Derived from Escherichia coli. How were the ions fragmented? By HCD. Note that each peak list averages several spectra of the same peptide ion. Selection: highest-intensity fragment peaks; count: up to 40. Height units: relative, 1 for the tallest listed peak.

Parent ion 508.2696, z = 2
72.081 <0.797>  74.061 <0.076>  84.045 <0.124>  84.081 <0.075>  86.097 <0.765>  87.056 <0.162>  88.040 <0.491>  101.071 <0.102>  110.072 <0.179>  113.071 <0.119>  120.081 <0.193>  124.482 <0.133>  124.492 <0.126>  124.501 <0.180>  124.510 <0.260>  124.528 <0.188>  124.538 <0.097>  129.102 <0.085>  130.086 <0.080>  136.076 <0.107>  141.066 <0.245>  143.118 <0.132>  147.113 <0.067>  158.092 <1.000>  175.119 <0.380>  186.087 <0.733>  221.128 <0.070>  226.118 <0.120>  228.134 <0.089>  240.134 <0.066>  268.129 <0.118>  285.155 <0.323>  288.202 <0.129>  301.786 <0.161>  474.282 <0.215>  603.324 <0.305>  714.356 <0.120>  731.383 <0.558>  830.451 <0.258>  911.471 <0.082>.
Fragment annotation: imm V 72.081; imm E-H2O 84.045; imm L/I 86.097; a1 87.056; imm Q 101.071; a2 158.092; y1 175.119; b2 186.087; internal VQ 228.134; b3-NH3 268.129; b3 285.155; y2 288.202; y3 474.282; y4 603.324; y5-NH3 714.356; y5 731.383; y6 830.451
Possible peptides:
- NAVQEWLR - secure
PTMs: none
Monoisotopic mass: 1014.5247 Da
Explained intensity: 65%
From protein: Membrane-bound lytic murein transglycosylase A (mltA, P0A935)
Protein positions: 82-89
Residues the ladder does not order: N1-A2